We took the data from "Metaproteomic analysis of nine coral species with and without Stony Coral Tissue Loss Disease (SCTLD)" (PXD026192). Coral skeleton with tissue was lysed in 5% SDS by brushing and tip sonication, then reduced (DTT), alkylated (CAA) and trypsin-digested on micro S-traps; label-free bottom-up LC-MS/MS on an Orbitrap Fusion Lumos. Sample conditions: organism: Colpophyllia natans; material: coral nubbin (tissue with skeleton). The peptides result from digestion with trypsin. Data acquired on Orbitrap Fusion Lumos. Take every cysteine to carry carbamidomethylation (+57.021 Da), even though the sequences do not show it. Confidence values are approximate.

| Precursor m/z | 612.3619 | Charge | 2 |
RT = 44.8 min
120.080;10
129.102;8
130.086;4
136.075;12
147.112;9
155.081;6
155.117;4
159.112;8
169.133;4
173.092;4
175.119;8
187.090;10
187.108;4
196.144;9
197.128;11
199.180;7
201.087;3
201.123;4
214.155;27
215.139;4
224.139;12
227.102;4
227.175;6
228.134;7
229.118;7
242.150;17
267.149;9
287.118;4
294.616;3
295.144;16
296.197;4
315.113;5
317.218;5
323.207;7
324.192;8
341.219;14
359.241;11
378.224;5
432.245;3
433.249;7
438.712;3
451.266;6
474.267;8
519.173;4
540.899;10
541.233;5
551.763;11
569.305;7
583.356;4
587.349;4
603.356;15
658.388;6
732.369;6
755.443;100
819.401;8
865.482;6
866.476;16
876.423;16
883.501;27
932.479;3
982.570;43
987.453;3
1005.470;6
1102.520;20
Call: QLVQPAIDLAR, confident
Formula: C54H94N16O16
Calculated monoisotopic mass: 1222.7034 Da
Share of listed intensity explained: 57%
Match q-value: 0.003
Observed mass: 1222.709 Da
Residues whose order the peaks leave open: Q1-L2, L9-A10
Assigned peaks: 175.119 (y1) | 201.123 (internal ID-CO) | 214.155 (a2) | 224.139 (b2-H2O) | 228.134 (internal VQ) | 229.118 (internal ID) | 242.150 (b2) | 323.207 (b3-H2O) | 324.192 (b3-NH3) | 341.219 (b3) | 359.241 (y3) | 378.224 (y7²⁺) | 433.249 (y8-H2O²⁺) | 451.266 (b4-H2O) | 474.267 (y4) | 587.349 (y5) | 603.356 (parent-H2O²⁺) | 658.388 (y6) | 755.443 (y7) | 865.482 (b8) | 866.476 (y8-NH3) | 883.501 (y8) | 982.570 (y9)